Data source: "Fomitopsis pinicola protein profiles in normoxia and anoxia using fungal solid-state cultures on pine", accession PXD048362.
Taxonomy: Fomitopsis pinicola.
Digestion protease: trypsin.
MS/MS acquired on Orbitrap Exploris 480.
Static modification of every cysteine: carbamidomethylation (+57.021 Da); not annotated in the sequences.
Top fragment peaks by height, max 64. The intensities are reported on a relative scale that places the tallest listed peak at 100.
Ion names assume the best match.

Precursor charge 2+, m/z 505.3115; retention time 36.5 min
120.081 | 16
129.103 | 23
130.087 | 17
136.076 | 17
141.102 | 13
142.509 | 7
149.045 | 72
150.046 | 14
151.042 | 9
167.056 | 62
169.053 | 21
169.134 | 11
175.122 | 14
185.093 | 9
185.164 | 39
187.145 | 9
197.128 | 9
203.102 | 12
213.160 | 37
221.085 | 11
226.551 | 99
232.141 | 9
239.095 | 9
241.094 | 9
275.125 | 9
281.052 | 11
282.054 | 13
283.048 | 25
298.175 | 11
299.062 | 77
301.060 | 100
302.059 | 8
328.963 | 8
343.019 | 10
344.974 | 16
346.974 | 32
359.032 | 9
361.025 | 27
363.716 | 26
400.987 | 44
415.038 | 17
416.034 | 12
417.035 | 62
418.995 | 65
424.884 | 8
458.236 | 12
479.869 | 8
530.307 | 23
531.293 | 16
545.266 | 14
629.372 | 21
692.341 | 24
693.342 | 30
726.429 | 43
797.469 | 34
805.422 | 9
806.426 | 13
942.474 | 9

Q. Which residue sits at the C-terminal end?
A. R, arginine.

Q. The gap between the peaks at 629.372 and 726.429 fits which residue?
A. The observed gap, 97.057, agrees with the residue mass of proline (P), 97.053.

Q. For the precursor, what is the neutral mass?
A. From (m/z − 1.00728) × 2 we get 1008.608 Da.

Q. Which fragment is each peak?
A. y1 at 175.12 | y5 at 530.31 | y6 at 629.37 | y7 at 726.43 | y7^2 at 363.72 | y8 at 797.47 | b2 at 213.16 | a2 at 185.16

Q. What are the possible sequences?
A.
1) VIAPVGANIR, probability 99%
Probably mixed in: TTIFSPEGR, charge 2, m/z 504.26; its peaks: b2 at 203.10 | y2 at 232.14 | y4 at 458.24 | y5 at 545.27 | y6 at 692.34 | y7 at 805.42